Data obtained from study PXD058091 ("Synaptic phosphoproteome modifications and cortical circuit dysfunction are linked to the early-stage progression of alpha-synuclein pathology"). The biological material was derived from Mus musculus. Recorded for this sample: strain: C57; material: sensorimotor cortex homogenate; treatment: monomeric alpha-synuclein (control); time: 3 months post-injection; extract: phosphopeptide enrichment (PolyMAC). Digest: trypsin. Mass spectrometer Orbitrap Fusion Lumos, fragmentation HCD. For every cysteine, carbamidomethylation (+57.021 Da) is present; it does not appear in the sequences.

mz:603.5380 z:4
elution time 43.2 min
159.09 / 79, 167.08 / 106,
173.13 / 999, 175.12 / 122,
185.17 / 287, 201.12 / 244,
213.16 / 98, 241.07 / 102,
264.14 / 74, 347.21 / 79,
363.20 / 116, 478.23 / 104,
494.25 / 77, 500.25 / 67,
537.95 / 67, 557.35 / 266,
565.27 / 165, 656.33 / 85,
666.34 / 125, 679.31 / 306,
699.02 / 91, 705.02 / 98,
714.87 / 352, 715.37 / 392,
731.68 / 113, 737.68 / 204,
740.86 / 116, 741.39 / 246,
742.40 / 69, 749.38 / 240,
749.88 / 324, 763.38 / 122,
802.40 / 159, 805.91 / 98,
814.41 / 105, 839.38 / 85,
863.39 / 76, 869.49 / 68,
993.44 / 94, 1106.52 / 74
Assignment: TVEDLKNNESQWKDS(+79.97)PLATR (prob. 0.90)
Elemental formula: C99H160N29O39P; Bond coverage: 7 of 19; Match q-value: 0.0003; Residues the ladder does not order: T1-V2, E3-D4, L5-K6, N7-K13, D14-S15, P16-L17, A18-T19
Peak annotations:
159.09 / 79 = imm(W), 167.08 / 106 = n/a,
173.13 / 999 = a2, 175.12 / 122 = y1,
185.17 / 287 = n/a, 201.12 / 244 = b2,
213.16 / 98 = n/a, 241.07 / 102 = n/a,
264.14 / 74 = n/a, 347.21 / 79 = y3,
363.20 / 116 = n/a, 478.23 / 104 = n/a,
494.25 / 77 = n/a, 500.25 / 67 = n/a,
537.95 / 67 = n/a, 557.35 / 266 = y5,
565.27 / 165 = n/a, 656.33 / 85 = y16^3,
666.34 / 125 = n/a, 679.31 / 306 = n/a,
699.02 / 91 = n/a, 705.02 / 98 = n/a,
714.87 / 352 = n/a, 715.37 / 392 = n/a,
731.68 / 113 = n/a, 737.68 / 204 = y18^3,
740.86 / 116 = n/a, 741.39 / 246 = y7-98,
742.40 / 69 = n/a, 749.38 / 240 = n/a,
749.88 / 324 = n/a, 763.38 / 122 = n/a,
802.40 / 159 = n/a, 805.91 / 98 = n/a,
814.41 / 105 = y14-98^2, 839.38 / 85 = y7,
863.39 / 76 = y14^2, 869.49 / 68 = y8-98,
993.44 / 94 = n/a, 1106.52 / 74 = n/a